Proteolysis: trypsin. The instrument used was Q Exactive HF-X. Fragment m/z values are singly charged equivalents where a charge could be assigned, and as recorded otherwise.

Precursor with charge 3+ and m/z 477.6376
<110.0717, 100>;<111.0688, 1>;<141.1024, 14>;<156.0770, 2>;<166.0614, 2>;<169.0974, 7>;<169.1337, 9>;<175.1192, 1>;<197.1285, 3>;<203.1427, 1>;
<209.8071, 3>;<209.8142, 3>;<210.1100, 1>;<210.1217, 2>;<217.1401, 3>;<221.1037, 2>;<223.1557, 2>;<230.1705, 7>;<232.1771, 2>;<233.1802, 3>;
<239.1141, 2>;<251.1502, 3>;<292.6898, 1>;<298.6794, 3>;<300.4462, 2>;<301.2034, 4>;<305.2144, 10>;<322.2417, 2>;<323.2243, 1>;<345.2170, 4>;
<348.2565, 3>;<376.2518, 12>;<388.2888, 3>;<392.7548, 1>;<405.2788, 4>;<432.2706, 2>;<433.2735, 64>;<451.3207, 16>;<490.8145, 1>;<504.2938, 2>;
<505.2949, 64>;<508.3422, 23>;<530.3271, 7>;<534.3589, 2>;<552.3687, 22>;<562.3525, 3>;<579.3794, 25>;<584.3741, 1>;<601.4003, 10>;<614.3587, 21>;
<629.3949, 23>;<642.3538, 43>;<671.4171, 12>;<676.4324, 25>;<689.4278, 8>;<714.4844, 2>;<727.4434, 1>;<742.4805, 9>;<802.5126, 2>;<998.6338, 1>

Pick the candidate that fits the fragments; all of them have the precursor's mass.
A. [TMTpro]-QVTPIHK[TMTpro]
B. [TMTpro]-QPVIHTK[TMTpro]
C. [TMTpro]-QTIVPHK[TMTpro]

Chosen: B ([TMTpro]-QPVIHTK[TMTpro]). Matched b and y ion counts: 3 for A, 10 for B and 4 for C.

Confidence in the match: 0.99
Fragment annotation: imm H at 110.07, internal PV-CO at 169.13, internal PV at 197.13, internal HT-H2O at 221.10, internal IH-CO at 223.16, internal HT at 239.11, internal IH at 251.15, whole tag at 305.21, y3++ at 345.22, y4-H2O++ at 392.75, a1 at 405.28, b1 at 433.27, y1 at 451.32, y6-H2O++ at 490.81, b2 at 530.33, y2-H2O at 534.36, y2 at 552.37, a3 at 601.40, b3 at 629.39, y3-H2O at 671.42, y3 at 689.43, a4 at 714.48, b4 at 742.48, y4 at 802.51, y6 at 998.63